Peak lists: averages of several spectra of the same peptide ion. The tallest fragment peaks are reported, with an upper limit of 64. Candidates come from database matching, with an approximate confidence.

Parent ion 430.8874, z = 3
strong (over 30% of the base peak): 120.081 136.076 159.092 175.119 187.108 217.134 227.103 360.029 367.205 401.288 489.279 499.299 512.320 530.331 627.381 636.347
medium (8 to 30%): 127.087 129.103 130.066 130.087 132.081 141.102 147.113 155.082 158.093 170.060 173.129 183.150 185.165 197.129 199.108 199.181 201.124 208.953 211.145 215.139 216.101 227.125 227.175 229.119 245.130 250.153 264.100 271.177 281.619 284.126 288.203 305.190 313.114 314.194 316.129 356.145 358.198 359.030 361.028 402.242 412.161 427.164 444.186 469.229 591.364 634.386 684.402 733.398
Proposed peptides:
1) WEQYGPELLR (99%)
Modifications: none | Formula: C60H87N15O17 | Explained intensity: 37% | Protein: Proline--tRNA ligase (proS, P16659) | Taxon: Escherichia coli
Peak annotations: 136.076 immonium Y; 158.093 y1-NH3; 159.092 immonium W; 175.119 y1; 271.177 y2-NH3; 284.126 int. GPE; 288.203 y2; 305.190 y5-H2O 2+; 314.194 y5 2+; 316.129 b2; 401.288 y3; 427.164 b3-NH3; 444.186 b3; 512.320 y4-H2O; 530.331 y4; 627.381 y5; 684.402 y6

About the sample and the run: The sample analysed here came from Escherichia coli. The spectra were recorded with HCD fragmentation.